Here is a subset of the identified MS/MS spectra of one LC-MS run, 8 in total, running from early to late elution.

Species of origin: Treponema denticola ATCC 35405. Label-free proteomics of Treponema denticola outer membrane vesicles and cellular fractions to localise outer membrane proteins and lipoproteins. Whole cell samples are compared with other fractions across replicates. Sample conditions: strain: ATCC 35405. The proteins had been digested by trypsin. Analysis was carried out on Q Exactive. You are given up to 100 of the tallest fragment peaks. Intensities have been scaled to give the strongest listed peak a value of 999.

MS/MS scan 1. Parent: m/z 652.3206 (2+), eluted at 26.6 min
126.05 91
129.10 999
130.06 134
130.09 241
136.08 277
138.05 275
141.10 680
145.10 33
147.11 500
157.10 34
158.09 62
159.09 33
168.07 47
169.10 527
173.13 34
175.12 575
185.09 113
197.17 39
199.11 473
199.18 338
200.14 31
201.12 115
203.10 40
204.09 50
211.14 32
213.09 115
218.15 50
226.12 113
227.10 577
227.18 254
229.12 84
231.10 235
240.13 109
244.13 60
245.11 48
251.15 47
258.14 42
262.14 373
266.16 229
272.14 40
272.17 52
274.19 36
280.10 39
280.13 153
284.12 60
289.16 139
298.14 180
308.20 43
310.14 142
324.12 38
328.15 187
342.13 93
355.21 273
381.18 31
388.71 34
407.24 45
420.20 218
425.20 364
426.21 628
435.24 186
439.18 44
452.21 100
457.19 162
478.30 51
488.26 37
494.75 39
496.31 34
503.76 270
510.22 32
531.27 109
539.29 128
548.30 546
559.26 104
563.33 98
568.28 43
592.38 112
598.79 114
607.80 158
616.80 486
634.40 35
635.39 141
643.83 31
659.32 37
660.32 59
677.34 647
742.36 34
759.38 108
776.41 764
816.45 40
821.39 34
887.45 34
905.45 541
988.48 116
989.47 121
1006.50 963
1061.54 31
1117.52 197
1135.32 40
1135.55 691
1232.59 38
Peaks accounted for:
141.10: a2
158.09: y1-NH3
169.10: b2
175.12: y1
199.11: int. PE-CO
201.12: int. EV-CO
203.10: int. ET-CO
213.09: int. ET-H2O
227.10: int. PE
229.12: int. EV
231.10: int. ET
240.13: int. EK-H2O
258.14: int. EK
272.14: y2-NH3
280.13: b3-H2O
289.16: y2
298.14: b3
310.14: int. PET-H2O
328.15: int. PET
381.18: b4-H2O
388.71: y6++
420.20: y3
457.19: int. PETE
494.75: y8-H2O++
503.76: y8++
510.22: b5-H2O
531.27: y4-NH3
548.30: y4
559.26: y9-H2O++
568.28: y9++
607.80: y10-H2O++
616.80: y10++
659.32: y5-H2O
660.32: y5-NH3
677.34: y5
759.38: y6-NH3
776.41: y6
887.45: y7-H2O
905.45: y7
988.48: y8-H2O
989.47: y8-NH3
1006.50: y8
1117.52: y9-H2O
1135.55: y9
1232.59: y10
Likeliest peptide: APETEVEKMNR [secure, 99%]
Error: +2.2 ppm; Matched intensity: 60%; Protein's organism: Treponema denticola; Neutral mass: 1302.627 Da

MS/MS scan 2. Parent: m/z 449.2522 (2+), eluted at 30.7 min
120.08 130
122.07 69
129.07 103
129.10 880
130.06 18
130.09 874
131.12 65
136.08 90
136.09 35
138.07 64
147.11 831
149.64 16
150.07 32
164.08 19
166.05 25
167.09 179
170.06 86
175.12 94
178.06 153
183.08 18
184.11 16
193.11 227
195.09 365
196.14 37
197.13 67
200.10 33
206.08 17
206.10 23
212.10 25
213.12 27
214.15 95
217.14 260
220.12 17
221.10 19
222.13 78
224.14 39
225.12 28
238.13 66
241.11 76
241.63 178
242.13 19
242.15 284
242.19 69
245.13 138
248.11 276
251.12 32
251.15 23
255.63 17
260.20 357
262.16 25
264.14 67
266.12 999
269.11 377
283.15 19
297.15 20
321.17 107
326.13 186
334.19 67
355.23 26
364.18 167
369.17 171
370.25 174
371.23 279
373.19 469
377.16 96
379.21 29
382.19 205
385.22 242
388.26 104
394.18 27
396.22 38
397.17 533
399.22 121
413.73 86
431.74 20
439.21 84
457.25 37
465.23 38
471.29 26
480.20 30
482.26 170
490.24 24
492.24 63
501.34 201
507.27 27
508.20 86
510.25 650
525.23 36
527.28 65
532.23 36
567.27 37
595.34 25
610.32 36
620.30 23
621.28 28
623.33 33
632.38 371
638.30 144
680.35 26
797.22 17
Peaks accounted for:
129.07: b2
129.10: y1-H2O
130.09: y1-NH3
147.11: y1
167.09: int. GH-CO
195.09: int. GH
214.15: int. IQ-CO
217.14: int. MI-CO
238.13: a3
241.11: int. HM-CO
242.15: int. IQ
242.19: y2-H2O
245.13: int. MI
248.11: b3-H2O
255.63: b5++
260.20: y2
266.12: b3
269.11: int. HM
326.13: int. GHM
355.23: int. IQI
369.17: a4
370.25: y3-H2O
371.23: y3-NH3
373.19: int. MIQ
382.19: int. HMI
385.22: y6++
388.26: y3
397.17: b4
413.73: y7++
439.21: int. GHMI
482.26: a5
492.24: b5-H2O
501.34: y4
510.25: b5
610.32: a6
620.30: b6-H2O
621.28: b6-NH3
632.38: y5
638.30: b6
Likeliest peptide: AGHMIQIK [secure, 99%]
Error: -0.4 ppm; Matched intensity: 77%; Protein's organism: Treponema denticola; Neutral mass: 896.490 Da

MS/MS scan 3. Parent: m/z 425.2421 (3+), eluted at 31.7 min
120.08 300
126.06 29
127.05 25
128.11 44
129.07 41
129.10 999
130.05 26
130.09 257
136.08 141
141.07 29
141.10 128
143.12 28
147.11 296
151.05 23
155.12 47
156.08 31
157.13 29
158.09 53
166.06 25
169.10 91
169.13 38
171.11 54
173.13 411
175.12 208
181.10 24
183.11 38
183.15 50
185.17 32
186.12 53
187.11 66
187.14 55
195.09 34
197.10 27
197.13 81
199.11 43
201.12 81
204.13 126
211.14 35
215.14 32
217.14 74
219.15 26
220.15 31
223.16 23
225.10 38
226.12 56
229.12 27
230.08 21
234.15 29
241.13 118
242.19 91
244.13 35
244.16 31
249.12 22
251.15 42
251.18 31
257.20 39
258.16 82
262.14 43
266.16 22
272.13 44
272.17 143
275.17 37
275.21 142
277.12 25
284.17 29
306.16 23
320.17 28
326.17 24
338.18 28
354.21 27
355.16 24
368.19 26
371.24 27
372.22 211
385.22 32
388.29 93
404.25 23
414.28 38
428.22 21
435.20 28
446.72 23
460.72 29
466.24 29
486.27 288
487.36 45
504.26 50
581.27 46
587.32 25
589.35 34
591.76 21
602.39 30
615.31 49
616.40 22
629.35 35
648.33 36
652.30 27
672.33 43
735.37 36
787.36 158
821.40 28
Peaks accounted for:
129.10: y1-H2O
130.09: y1-NH3
147.11: y1
186.12: b3++
241.13: b2-NH3
257.20: y2-H2O
258.16: b2
272.13: int. GDV
275.21: y2
354.21: b3-NH3
371.24: b3
385.22: int. RLD
388.29: y3
435.20: b8-NH3++
486.27: b4
487.36: y4
602.39: y5
615.31: b5
672.33: b6
787.36: b7
Likeliest peptide: TRLDEGDVLKK [secure, 99%]
Error: +0.6 ppm; Matched intensity: 40%; Protein's organism: Treponema denticola; Neutral mass: 1272.704 Da

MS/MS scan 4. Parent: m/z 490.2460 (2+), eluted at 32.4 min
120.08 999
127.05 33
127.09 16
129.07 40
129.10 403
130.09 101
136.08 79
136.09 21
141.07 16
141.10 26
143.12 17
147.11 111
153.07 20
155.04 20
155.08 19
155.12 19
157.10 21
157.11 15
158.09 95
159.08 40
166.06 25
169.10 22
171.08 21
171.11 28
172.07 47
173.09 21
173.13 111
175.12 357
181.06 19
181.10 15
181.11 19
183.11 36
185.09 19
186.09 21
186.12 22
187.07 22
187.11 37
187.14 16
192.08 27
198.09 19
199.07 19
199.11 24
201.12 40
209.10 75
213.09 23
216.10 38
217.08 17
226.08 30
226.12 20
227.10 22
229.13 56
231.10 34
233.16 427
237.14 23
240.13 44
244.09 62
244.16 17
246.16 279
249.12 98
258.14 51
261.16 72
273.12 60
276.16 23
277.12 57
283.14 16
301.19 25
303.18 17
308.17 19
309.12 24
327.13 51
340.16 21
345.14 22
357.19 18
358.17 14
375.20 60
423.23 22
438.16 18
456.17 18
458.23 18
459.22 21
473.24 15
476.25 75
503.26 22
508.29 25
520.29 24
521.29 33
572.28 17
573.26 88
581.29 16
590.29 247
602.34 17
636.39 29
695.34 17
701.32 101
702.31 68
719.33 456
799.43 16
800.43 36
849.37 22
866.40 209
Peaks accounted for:
120.08: Imm-F
157.11: y1-H2O
158.09: y1-NH3
175.12: y1
198.09: int. NT-H2O
213.09: int. TE-H2O
216.10: int. NT
226.08: int. EN-H2O
229.13: y2-NH3
231.10: int. TE
233.16: a2
244.09: int. EN
246.16: y2
249.12: int. FE-CO
261.16: b2
277.12: int. FE
327.13: int. ENT-H2O
345.14: int. ENT
357.19: y3-H2O
358.17: y3-NH3
375.20: y3
459.22: y4-NH3
476.25: y4
572.28: y5-H2O
573.26: y5-NH3
590.29: y5
701.32: y6-H2O
702.31: y6-NH3
719.33: y6
849.37: y7-NH3
866.40: y7
Likeliest peptide: LFENTEAR [secure, 99%]
Error: +0.4 ppm; Matched intensity: 63%; Protein's organism: Treponema denticola; Neutral mass: 978.477 Da

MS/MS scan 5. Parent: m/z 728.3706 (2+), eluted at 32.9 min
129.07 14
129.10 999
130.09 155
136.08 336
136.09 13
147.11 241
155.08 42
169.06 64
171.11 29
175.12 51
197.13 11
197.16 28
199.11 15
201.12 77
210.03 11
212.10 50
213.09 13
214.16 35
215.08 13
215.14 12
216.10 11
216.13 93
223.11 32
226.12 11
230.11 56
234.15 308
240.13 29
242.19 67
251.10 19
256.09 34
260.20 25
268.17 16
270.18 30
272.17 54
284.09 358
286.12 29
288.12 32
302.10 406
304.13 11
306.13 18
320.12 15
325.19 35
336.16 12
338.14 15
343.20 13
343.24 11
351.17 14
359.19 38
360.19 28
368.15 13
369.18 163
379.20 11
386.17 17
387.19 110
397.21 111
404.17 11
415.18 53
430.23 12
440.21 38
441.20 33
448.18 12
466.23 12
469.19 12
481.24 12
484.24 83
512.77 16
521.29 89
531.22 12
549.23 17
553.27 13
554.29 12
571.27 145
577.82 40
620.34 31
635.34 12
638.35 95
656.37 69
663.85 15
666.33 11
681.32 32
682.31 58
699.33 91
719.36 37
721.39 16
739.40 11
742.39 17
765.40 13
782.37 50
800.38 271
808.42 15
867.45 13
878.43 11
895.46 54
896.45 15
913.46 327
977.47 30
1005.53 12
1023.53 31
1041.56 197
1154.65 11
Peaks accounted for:
129.10: y1-H2O
130.09: y1-NH3
136.08: Imm-Y
147.11: y1
169.06: b2-H2O
197.13: int. LT-H2O
212.10: int. TQ-H2O
215.14: int. LT
216.10: int. QS
216.13: y2-H2O
223.11: int. SY-CO
230.11: int. TQ
234.15: y2
242.19: int. IK
251.10: int. SY
284.09: b3-H2O
302.10: b3
320.12: int. SSY-H2O
325.19: int. LTQ-H2O
338.14: int. SSY
343.20: int. LTQ
379.20: y3-H2O
387.19: a4
397.21: y3
404.17: int. TQSS
415.18: b4
430.23: int. LTQS
466.23: y4-H2O
484.24: y4
512.77: y9-NH3++
521.29: y9++
571.27: y5
577.82: y10++
635.34: y11++
638.35: b6-H2O
656.37: b6
663.85: y12++
681.32: y6-H2O
682.31: y6-NH3
699.33: y6
719.36: precursor-H2O++
739.40: b7-H2O
782.37: y7-H2O
800.38: y7
867.45: b8-H2O
895.46: y8-H2O
913.46: y8
1041.56: y9
1154.65: y10
Likeliest peptide: EGDIKLTQSSYSK [secure, 99%]
Error: +0.9 ppm; Matched intensity: 80%; Protein's organism: Treponema denticola; Neutral mass: 1454.727 Da

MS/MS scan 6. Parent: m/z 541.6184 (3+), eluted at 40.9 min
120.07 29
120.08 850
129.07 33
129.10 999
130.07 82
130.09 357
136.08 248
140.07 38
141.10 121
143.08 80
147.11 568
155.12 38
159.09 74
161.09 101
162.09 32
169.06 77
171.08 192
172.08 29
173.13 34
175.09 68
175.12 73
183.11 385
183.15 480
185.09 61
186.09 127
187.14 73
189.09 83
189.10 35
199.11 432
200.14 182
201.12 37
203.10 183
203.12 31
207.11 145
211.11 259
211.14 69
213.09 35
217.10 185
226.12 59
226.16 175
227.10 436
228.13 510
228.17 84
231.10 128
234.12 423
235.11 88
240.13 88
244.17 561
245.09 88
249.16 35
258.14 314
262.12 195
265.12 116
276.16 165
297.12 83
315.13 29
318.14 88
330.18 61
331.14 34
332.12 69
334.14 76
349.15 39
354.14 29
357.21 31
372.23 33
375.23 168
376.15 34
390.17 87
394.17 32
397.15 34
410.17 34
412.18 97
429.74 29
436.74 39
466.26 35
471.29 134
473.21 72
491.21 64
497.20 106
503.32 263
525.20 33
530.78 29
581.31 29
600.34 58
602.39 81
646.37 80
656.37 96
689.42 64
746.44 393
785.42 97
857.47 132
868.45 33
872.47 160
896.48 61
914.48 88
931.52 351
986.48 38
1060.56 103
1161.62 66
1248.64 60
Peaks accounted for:
120.08: Imm-F
129.10: y1-H2O
130.09: y1-NH3
147.11: y1
200.14: a2
211.11: b2-NH3
228.13: b2
258.14: y2-H2O
276.16: y2
297.12: int. EGQ-H2O
315.13: int. EGQ
331.14: int. NFS-H2O
349.15: int. NFS
357.21: y3-H2O
372.23: int. GSVK
375.23: y3
466.26: y9++
503.32: y4
530.78: y10++
581.31: y11++
602.39: y5
689.42: y6
746.44: y7
857.47: y8-NH3
931.52: y9
1060.56: y10
1161.62: y11
Likeliest peptide: INFSTEGQGSVKVEK [secure, 99%]
Error: +1.4 ppm; Matched intensity: 43%; Protein's organism: Treponema denticola; Neutral mass: 1621.833 Da

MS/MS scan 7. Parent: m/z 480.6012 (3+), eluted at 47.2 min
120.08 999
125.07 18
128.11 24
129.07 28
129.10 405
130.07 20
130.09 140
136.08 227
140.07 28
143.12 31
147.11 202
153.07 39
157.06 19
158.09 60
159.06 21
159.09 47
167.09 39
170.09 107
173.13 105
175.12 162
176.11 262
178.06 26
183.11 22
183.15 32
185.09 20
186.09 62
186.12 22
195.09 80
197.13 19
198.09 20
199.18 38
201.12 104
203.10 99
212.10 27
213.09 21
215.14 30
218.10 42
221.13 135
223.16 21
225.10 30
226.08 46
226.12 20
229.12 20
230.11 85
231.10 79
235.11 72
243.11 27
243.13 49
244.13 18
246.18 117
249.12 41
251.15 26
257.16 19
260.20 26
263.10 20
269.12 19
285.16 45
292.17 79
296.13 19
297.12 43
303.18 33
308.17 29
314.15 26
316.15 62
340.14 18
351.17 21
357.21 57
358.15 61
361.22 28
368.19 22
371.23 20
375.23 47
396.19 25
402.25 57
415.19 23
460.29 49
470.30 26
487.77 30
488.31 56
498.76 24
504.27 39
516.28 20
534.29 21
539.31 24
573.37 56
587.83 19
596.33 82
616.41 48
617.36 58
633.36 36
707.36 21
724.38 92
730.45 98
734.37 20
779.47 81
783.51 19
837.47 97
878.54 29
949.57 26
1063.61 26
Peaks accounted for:
120.08: Imm-F
129.10: y1-H2O
130.09: y1-NH3
136.08: Imm-Y
147.11: y1
221.13: a2
246.18: y2
249.12: b2
285.16: int. NAV
314.15: int. QNA
357.21: y3-H2O
371.23: int. KIE
375.23: y3
415.19: int. TQNA
470.30: y4-H2O
488.31: y4
534.29: int. YKIE
587.83: y10-NH3++
616.41: y5
779.47: y6
878.54: y7
949.57: y8
1063.61: y9
Likeliest peptide: FTQNAVYKIEVK [secure, 99%]
Error: -0.2 ppm; Matched intensity: 44%; Protein's organism: Treponema denticola; Neutral mass: 1438.782 Da

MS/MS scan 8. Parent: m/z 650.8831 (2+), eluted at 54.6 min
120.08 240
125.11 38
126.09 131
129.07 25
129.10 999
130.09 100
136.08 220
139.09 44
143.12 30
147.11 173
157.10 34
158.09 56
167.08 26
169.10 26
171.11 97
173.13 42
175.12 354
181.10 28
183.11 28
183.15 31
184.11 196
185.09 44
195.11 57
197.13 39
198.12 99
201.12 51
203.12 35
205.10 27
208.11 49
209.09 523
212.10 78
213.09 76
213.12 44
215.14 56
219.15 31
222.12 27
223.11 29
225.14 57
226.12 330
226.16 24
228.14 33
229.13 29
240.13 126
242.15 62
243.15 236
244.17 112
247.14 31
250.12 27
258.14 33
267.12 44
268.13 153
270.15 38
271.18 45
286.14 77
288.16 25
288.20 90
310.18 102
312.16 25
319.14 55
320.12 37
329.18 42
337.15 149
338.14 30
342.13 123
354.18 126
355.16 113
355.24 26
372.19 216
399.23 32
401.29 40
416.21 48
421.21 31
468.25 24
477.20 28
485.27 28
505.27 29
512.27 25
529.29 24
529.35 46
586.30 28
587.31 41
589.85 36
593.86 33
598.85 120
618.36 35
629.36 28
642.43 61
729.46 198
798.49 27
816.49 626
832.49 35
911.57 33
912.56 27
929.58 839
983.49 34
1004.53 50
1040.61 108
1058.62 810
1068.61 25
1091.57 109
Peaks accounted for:
158.09: y1-NH3
173.13: int. LS-CO
175.12: y1
183.11: int. LS-H2O
201.12: int. LS
225.14: b2-H2O
226.12: b2-NH3
240.13: int. KE-H2O
242.15: int. LQ
243.15: b2
258.14: int. KE
270.15: int. LSS-H2O
271.18: y2-NH3
288.16: int. LSS
288.20: y2
329.18: int. SLQ
354.18: b3-H2O
355.16: b3-NH3
355.24: int. LQI
372.19: b3
401.29: y3
416.21: int. SSLQ
468.25: b4-NH3
485.27: b4
529.35: y4
593.86: y10++
642.43: y5
729.46: y6
798.49: y7-H2O
816.49: y7
911.57: y8-H2O
929.58: y8
1040.61: y9-H2O
1058.62: y9
Likeliest peptide: NKELSSLQILR [secure, 99%]
Error: +0.5 ppm; Matched intensity: 48%; Protein's organism: Treponema denticola; Neutral mass: 1299.752 Da
Probably mixed in: IPSGDTILTAGTR, 2+, precursor 651.36. Ions: y5 505.27, y6 618.36, y8 832.49, y10 1004.53, y11 1091.57